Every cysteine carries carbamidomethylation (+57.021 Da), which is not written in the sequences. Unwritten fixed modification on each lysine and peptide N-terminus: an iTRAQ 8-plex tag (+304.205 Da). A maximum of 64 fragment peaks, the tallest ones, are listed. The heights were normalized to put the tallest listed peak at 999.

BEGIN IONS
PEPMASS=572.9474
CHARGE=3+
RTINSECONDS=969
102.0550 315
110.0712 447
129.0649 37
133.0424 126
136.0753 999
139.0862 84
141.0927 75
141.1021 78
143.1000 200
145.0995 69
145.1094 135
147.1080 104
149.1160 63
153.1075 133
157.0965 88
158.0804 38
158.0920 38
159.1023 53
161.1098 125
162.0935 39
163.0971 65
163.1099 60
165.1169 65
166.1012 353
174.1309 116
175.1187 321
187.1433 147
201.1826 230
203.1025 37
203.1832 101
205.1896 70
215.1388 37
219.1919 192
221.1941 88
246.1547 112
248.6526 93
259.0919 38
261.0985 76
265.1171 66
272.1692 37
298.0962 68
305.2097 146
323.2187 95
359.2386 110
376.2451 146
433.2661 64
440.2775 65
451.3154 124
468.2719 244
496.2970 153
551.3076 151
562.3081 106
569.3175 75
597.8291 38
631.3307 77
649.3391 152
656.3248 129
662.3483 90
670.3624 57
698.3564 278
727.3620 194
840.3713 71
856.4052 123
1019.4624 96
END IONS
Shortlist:
  YTEYEACHLAR, 99%
Monoisotopic mass: 1715.8244 Da | Precursor mass error: -2.3 ppm | Precursor neutral mass: 1715.820 Da | Residues the ladder does not order: none
Peak identities: y1 175.12; y2 246.15; y3 359.24; y4 496.30; y4^2+ 248.65; y5 656.32; y6 727.36; y7 856.41; y8 1019.46; b1 468.27; b2 569.32; b3 698.36; y1-NH3 158.09; b2-H2O 551.31; a1 440.28; a3 670.36; internal CH 298.10; E immonium 102.06; H immonium 110.07; C(cam) immonium 133.04; Y immonium 136.08; intact tag 305.21

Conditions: The protein sample was treated with trypsin for digestion. Note that the instrument was Q Exactive.